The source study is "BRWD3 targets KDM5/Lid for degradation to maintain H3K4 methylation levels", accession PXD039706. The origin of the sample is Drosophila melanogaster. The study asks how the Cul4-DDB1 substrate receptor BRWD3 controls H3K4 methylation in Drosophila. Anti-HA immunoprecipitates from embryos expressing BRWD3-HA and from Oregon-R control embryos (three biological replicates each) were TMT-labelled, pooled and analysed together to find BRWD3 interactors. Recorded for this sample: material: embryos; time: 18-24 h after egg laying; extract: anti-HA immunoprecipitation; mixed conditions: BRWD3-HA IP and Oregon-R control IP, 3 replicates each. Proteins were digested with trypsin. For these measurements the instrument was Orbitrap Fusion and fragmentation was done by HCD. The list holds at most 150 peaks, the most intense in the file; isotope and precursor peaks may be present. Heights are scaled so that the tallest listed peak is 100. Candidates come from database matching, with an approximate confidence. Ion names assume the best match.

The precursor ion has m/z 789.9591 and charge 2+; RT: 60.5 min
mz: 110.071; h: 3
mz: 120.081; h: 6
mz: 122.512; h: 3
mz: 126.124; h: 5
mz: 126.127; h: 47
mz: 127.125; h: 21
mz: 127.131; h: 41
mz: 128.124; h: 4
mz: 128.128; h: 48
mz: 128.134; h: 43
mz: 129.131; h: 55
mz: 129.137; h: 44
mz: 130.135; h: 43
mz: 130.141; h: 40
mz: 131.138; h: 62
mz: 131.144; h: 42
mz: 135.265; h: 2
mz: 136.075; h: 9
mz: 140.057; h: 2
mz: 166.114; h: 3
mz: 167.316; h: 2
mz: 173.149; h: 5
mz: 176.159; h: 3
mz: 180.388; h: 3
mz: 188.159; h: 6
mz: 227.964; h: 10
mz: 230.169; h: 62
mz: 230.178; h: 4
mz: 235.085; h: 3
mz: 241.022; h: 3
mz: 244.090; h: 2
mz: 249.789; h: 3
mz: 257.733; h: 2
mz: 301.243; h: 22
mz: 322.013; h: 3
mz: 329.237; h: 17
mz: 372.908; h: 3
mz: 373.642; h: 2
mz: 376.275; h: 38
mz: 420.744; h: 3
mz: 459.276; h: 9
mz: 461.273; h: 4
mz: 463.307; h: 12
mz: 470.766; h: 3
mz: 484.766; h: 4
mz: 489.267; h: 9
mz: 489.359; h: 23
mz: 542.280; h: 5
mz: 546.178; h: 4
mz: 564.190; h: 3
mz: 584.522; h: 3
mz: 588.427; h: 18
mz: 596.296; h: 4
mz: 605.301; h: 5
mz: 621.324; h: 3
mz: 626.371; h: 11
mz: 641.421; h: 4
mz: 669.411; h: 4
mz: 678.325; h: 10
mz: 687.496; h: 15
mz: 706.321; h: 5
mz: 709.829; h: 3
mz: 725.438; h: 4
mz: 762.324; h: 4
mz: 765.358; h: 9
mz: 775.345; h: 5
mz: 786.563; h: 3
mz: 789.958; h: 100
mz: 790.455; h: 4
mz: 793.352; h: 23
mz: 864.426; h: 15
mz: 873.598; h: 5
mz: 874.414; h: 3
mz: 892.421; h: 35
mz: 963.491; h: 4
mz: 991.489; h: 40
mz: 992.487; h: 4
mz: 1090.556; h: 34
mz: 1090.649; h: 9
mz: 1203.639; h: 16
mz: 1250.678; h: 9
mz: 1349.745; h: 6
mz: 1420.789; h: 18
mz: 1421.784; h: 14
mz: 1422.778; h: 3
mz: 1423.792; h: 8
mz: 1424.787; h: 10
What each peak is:
| m/z | ion |
|---|---|
| 376.275 | y1 |
| 489.359 | y2 |
| 588.427 | y3 |
| 687.496 | y4 |
| 786.563 | y5 |
| 873.598 | y6 |
| 1090.649 | y8 |
| 1250.678 | y9 |
| 329.237 | b1 |
| 489.267 | b2 |
| 706.321 | b4 |
| 793.352 | b5 |
| 892.421 | b6 |
| 991.489 | b7 |
| 1090.556 | b8 |
| 1203.639 | b9 |
| 775.345 | b5-H2O |
| 874.414 | b6-H2O |
| 301.243 | a1 |
| 461.273 | a2 |
| 678.325 | a4 |
| 765.358 | a5 |
| 864.426 | a6 |
| 963.491 | a7 |
| 789.958 | precursor^2 |
| 230.169 | tag ion |
| 126.124 | reporter |
| 126.127 | reporter |
| 127.125 | reporter |
| 127.131 | reporter |
| 128.124 | reporter |
| 128.128 | reporter |
| 128.134 | reporter |
| 129.131 | reporter |
| 129.137 | reporter |
| 130.135 | reporter |
| 130.141 | reporter |
| 131.138 | reporter |
| 131.144 | reporter |
| 790.455 | precursor^2 13C |
| 992.487 | b7 13C |
Rank 1: [TMT6plex]-VC[Carbamidomethyl]GC[Carbamidomethyl]SVVVIK[TMT6plex]
Confidence in the match: almost certain
PTMs: a TMT 6/10/11-plex tag on the N-terminus, carbamidomethylation on C2, carbamidomethylation on C4 and a TMT 6/10/11-plex tag on K10
Chemical formula: C63[13C]8H125N15[15N]2O18S2
Calculated monoisotopic mass: 1577.9039 Da
Cleavages seen: 8 of 9
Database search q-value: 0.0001
Protein: Small ribosomal subunit protein eS12 (RpS12, P80455)
Position in protein: 110-119
Measured neutral mass: 1577.904 Da
Residues whose order the peaks leave open: G3-C4